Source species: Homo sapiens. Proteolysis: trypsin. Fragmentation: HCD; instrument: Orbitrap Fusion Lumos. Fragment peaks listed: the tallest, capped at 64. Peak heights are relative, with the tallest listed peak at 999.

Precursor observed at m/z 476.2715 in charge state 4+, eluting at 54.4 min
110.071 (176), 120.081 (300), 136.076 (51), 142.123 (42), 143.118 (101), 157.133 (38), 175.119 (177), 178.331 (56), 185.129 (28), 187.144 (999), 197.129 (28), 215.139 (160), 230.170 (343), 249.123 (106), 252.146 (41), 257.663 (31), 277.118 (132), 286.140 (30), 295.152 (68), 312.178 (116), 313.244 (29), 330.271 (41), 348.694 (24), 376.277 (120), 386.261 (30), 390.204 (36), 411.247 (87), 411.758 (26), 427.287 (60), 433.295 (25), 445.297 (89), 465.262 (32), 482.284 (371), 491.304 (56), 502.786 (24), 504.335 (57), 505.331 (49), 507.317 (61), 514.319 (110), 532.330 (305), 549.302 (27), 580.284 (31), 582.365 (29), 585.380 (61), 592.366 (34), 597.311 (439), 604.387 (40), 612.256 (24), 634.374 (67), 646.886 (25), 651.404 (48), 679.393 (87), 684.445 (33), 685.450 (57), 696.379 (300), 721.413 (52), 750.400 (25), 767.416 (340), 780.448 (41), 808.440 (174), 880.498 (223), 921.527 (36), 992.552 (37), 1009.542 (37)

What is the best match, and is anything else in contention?
1. TLSSK[TMT6plex]FELAVDAVHR (0.99)

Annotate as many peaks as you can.
H immonium = 110.071, F immonium = 120.081, int. LA-CO = 157.133, y1 = 175.119, int. LA = 185.129, a2 = 187.144, b2-H2O = 197.129, b2 = 215.139, tag ion = 230.170, int. FE-CO = 249.123, int. FE = 277.118, int. AVD = 286.140, y2-NH3 = 295.152, y2 = 312.178, y6²⁺ = 348.694, int. FEL = 390.204, y3 = 411.247, int. SK[TMT6plex]-H2O = 427.287, int. SK[TMT6plex] = 445.297, y4-NH3 = 465.262, y4 = 482.284, b7-H2O²⁺ = 502.786, int. K[TMT6plex]F = 505.331, int. SSK[TMT6plex]-H2O = 514.319, int. SSK[TMT6plex] = 532.330, y5-NH3 = 580.284, int. SK[TMT6plex]F = 592.366, y5 = 597.311, int. K[TMT6plex]FE = 634.374, int. SSK[TMT6plex]F = 679.393, y6 = 696.379, int. SK[TMT6plex]FE = 721.413, y7 = 767.416, y8 = 880.498, y9 = 1009.542

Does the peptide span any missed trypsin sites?
Yes, 1; the enzyme did not cut after K5.